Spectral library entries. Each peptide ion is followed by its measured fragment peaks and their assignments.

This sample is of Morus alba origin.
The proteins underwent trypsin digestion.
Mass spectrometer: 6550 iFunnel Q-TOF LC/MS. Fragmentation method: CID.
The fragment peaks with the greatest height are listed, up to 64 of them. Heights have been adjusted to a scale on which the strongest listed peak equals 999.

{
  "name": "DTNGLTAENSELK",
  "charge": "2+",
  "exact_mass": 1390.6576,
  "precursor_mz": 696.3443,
  "masses": [70.062, 87.051, 127.050, 130.082, 133.058, 144.061, 189.086, 199.066, 201.091, 217.077, 273.115, 283.103, 285.153, 307.118, 318.128, 325.111, 331.120, 350.140, 359.205, 370.350, 383.158, 385.888, 388.147, 400.931, 401.246, 414.232, 432.159, 456.207, 461.880, 462.257, 466.208, 473.228, 479.225, 495.181, 496.251, 501.218, 521.221, 540.258, 553.339, 562.883, 575.301, 582.317, 588.297, 590.319, 591.311, 605.999, 637.043, 656.308, 665.671, 671.994, 673.309, 687.335, 687.825, 691.394, 719.357, 728.299, 790.398, 802.343, 850.632, 891.433, 961.984, 1004.519, 1061.546, 1062.566],
  "heights": [263, 330, 119, 152, 160, 139, 165, 186, 192, 485, 167, 116, 217, 190, 251, 124, 205, 109, 168, 107, 305, 179, 422, 103, 189, 143, 164, 231, 165, 125, 154, 127, 143, 106, 114, 335, 112, 171, 109, 212, 115, 128, 137, 285, 256, 349, 302, 101, 116, 265, 145, 222, 495, 147, 213, 131, 437, 198, 109, 999, 261, 196, 225, 309],
  "assignment": ["", "", "", "", "", "", "a2", "", "", "", "", "", "NGL internal", "", "", "", "b3", "", "", "", "", "", "b4", "", "", "", "", "", "", "", "", "", "", "", "", "", "", "", "", "", "", "", "y11(2+)", "y5", "", "", "", "", "", "", "b7", "precursor-18(2+)", "precursor-17(2+)", "", "y6", "", "y7", "b8", "", "y8", "", "y9", "y10", ""]
}
Match probability: 0.90

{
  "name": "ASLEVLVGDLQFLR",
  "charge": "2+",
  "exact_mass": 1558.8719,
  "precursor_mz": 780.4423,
  "masses": [70.063, 72.079, 86.096, 87.101, 102.053, 130.098, 136.074, 143.117, 147.115, 159.075, 161.558, 169.095, 171.112, 175.071, 175.114, 199.180, 227.171, 242.145, 243.135, 254.146, 262.141, 288.208, 340.254, 342.199, 375.216, 390.200, 401.203, 470.274, 482.258, 500.221, 500.269, 501.284, 509.916, 594.305, 595.346, 613.355, 650.811, 651.325, 676.408, 695.411, 696.839, 701.394, 712.429, 712.772, 719.269, 730.354, 751.434, 751.903, 764.423, 775.086, 786.930, 787.407, 791.429, 792.435, 848.459, 891.381, 927.478, 944.486, 947.537, 1001.030, 1040.551, 1057.569, 1060.597, 1187.538],
  "heights": [100, 111, 999, 63, 93, 69, 140, 95, 58, 67, 57, 104, 117, 56, 68, 327, 220, 92, 96, 112, 123, 59, 83, 149, 99, 77, 207, 54, 65, 61, 178, 54, 55, 68, 65, 77, 144, 88, 59, 61, 54, 52, 184, 53, 79, 65, 52, 56, 130, 55, 53, 57, 55, 120, 337, 76, 190, 129, 210, 203, 76, 80, 219, 89],
  "assignment": ["", "Imm-V", "Imm-L/I", "Imm-L/I M+1", "Imm-E", "", "", "", "", "b2", "", "", "", "", "", "", "", "", "LE internal", "b3-18", "", "y2", "", "LEV internal", "", "", "b4", "", "b5-18", "", "b5", "", "", "", "b6-18", "b6", "", "", "y5", "", "", "", "b7", "", "", "", "b8-18", "", "", "", "", "", "y6", "", "y7", "", "", "", "y8", "", "", "", "y9", ""]
}
Match probability: 0.99

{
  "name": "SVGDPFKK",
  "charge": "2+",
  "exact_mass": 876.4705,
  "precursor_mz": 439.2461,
  "masses": [60.044, 70.063, 72.078, 84.078, 86.096, 87.053, 104.049, 127.047, 129.098, 130.086, 147.112, 159.112, 160.077, 160.111, 171.150, 187.107, 209.093, 211.103, 218.135, 224.109, 256.172, 275.208, 299.627, 320.972, 324.158, 346.186, 356.150, 359.153, 360.919, 373.221, 375.842, 380.637, 406.798, 408.168, 413.877, 415.214, 422.279, 424.568, 428.263, 430.242, 430.724, 432.865, 433.893, 446.227, 464.729, 519.329, 535.923, 536.080, 545.336, 548.295, 591.242, 591.296, 593.824, 601.269, 634.333, 657.298, 689.381, 690.380, 691.377, 702.368, 741.349, 749.372, 758.317, 781.371],
  "heights": [53, 177, 182, 24, 48, 27, 52, 28, 30, 71, 63, 999, 24, 42, 106, 369, 29, 55, 24, 56, 24, 104, 41, 38, 53, 163, 32, 32, 35, 84, 25, 42, 68, 66, 26, 88, 34, 36, 41, 25, 35, 57, 114, 29, 28, 177, 69, 47, 37, 96, 27, 36, 77, 31, 24, 42, 30, 65, 447, 24, 24, 38, 29, 50],
  "assignment": ["a1", "Imm-P", "Imm-V", "", "", "", "", "", "", "y1-17", "y1", "a2", "", "", "", "b2", "", "", "", "", "", "y2", "", "", "", "y6(2+)", "", "b4", "", "PFK internal", "", "", "", "", "", "", "y3", "", "", "precursor-18(2+)", "precursor-17(2+)", "", "", "", "", "y4", "", "", "", "", "", "", "", "", "", "", "", "", "y6", "", "", "", "", ""]
}
Match probability: 0.90

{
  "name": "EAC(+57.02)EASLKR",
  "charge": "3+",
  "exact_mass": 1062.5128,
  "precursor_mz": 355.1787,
  "masses": [84.044, 92.012, 99.053, 120.079, 130.083, 133.043, 145.935, 155.081, 157.135, 173.089, 183.074, 207.109, 230.502, 246.144, 251.495, 252.170, 260.074, 262.079, 262.136, 270.052, 273.879, 276.806, 278.973, 287.682, 288.191, 288.482, 288.774, 289.156, 290.076, 312.168, 315.111, 315.199, 337.028, 337.270, 338.150, 343.104, 343.182, 347.181, 349.176, 349.810, 352.211, 352.707, 361.115, 369.217, 381.137, 383.207, 386.714, 391.122, 409.723, 410.209, 414.211, 414.698, 416.211, 423.218, 423.706, 432.224, 439.224, 454.258, 467.740, 468.238, 473.146, 474.218, 503.320, 530.926],
  "heights": [250, 82, 94, 189, 144, 415, 88, 212, 89, 402, 478, 104, 151, 157, 125, 197, 84, 110, 94, 99, 82, 99, 106, 223, 478, 385, 88, 148, 184, 103, 125, 114, 158, 117, 89, 779, 202, 126, 999, 113, 677, 313, 99, 97, 97, 81, 80, 80, 92, 149, 204, 101, 157, 259, 123, 959, 164, 134, 102, 180, 172, 155, 100, 101],
  "assignment": ["Imm-E-18", "", "", "", "", "Imm-C(cam)", "", "", "", "a2", "b2-18", "", "", "", "", "y4(2+)", "", "", "", "", "", "", "", "y5(2+)", "", "y7(3+)", "", "", "", "", "", "", "", "", "", "b3-18", "", "", "precursor-18(3+)", "", "y6(2+)", "", "b3", "", "", "", "", "", "", "", "", "", "", "y7-18(2+)", "y7-17(2+)", "y7(2+)", "", "", "y8(2+)", "", "", "", "y4", ""]
}
Match probability: 0.90